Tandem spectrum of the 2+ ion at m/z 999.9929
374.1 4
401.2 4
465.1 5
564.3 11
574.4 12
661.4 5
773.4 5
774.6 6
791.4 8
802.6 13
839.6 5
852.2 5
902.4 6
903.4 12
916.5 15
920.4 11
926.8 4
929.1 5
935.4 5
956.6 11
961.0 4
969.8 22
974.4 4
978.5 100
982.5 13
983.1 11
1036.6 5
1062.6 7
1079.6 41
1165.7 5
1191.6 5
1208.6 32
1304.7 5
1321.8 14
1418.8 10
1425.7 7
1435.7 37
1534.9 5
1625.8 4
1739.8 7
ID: YDADVNLEYNGK[Carbamyl]TVNLK (0.90)
Formula: C87H135N23O31
Monoisotopic mass: 1997.9694 Da
Error: +0.9 ppm
Explained intensity: 58%
Cleavages seen: 10 of 16
Taxon: Bacillus subtilis
Stretches of unproven order: Y1-D4, G11-K12, T13-V14, L16-K17
Ion assignments: 1079.6 [y9]; 1435.7 [y12]; 1208.6 [y10]; 916.5 [y8]; 1321.8 [y11]; 802.6 [y7]; 574.4 [y5]; 903.4 [b8-NH3]; 920.4 [b8]; 564.3 [b5]; 1418.8 [y12-NH3]; 791.4 [b7]; 1062.6 [y9-NH3]; 1425.7 [b12]; 1739.8 [b15]; 902.4 [b8-H2O]; 1191.6 [y10-NH3]; 465.1 [b4]; 1534.9 [y13]; 1304.7 [y11-NH3]; 852.2 [y15-H2O 2+]; 773.4 [b7-H2O]; 374.1 [y3]; 1625.8 [b14]

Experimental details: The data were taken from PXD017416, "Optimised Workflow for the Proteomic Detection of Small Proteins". Biological source: Bacillus subtilis subsp. subtilis str. 168. Experimental condition: strain: 168 trp+; material: cells; extract: Lys-C digest; method: LTQ Orbitrap Elite, CID. Note that fragmentation was by CID. Low-resolution MS/MS; allow 0.5 m/z on fragment masses.